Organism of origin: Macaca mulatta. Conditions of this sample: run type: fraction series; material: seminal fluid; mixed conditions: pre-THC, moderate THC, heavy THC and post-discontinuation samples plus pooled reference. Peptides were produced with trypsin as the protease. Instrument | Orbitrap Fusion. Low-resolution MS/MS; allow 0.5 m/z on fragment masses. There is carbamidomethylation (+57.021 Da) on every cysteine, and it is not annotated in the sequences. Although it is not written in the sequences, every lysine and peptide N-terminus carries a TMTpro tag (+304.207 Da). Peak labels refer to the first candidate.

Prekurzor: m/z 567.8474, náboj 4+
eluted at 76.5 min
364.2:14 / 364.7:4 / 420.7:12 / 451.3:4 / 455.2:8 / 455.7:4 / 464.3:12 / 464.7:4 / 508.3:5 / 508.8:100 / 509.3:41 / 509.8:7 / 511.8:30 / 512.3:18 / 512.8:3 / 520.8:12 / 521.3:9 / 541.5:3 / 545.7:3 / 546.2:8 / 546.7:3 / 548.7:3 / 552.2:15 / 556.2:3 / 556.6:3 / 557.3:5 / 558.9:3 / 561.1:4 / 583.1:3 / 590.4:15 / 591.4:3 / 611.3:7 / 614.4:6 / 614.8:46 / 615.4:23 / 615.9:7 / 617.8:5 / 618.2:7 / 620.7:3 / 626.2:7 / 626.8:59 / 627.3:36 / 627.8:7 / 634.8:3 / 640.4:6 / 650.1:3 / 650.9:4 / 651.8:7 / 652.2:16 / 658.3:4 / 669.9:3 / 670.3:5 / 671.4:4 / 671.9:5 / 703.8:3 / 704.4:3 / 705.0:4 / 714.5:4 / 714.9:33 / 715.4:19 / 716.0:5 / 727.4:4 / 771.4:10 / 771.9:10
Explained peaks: {"614.8": "y8^2+", "714.9": "y10^2+", "771.9": "y11^2+", "590.4": "b3", "727.4": "b4", "364.2": "b4^2+", "420.7": "b5^2+", "464.3": "b6^2+", "520.8": "b7^2+", "626.8": "b9^2+", "511.8": "b7-H2O^2+", "508.8": "y6^2+ or y11-H2O^3+", "591.4": "b3 isotope"}
Match: TLAHLSLPDPQALKR [very likely, 90%]
Mods: only the fixed ones
Molecular formula: C90[13C]14H176N24[15N]4O27
Monoisotopic mass: 2267.3611 Da
Precursor mass error: -0.3 ppm
Backbone bonds with an ion: 6 of 14
Precursor neutral mass: 2267.360 Da
Order not shown by the fragments: T1-A3, P8-D9, P10-R15